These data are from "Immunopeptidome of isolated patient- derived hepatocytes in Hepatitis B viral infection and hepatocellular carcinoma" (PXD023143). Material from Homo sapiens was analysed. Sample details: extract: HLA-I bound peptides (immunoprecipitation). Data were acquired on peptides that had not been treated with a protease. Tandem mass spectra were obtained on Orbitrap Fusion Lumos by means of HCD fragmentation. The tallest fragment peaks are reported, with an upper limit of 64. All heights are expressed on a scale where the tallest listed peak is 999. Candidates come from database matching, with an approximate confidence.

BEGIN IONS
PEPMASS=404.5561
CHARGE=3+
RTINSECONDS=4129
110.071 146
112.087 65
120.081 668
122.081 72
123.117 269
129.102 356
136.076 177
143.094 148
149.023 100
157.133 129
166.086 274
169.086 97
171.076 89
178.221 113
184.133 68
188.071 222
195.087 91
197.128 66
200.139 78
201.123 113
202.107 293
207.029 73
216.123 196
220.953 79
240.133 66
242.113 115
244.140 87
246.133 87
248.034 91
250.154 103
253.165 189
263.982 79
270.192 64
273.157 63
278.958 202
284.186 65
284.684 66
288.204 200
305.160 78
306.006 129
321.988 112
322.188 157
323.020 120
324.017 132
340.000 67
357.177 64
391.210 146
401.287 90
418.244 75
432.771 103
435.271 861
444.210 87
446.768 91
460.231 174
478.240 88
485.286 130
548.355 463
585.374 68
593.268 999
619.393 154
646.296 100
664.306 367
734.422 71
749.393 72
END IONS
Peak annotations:
- 166.086: y1 +F
- 322.188: y2 +R
- 435.271: y3 +I
- 548.355: y4 +L
- 619.393: y5 +A
- 734.422: y6 +D
- 244.140: b2 +RS
- 391.210: b3 +F
- 478.240: b4 +S
- 593.268: b5 +D
- 664.306: b6 +A
- 305.160: y2-NH3
- 418.244: y3-NH3
- 460.231: b4-H2O
- 646.296: b6-H2O
- 270.192: int(IR)
- 112.087: imm(R-NH3)
- 120.081: imm(F)
Rank 1: RSFSDALIRF
ID confidence: near certain, 99%
Monoisotopic mass: 1210.6459 Da | Error: +0.5 ppm | Protein match: Exocyst complex component 3-like protein (EXOC3L1, Q86VI1) | Protein's organism: Homo sapiens | Observed mass: 1210.646 Da | Stretches of unproven order: R1-S2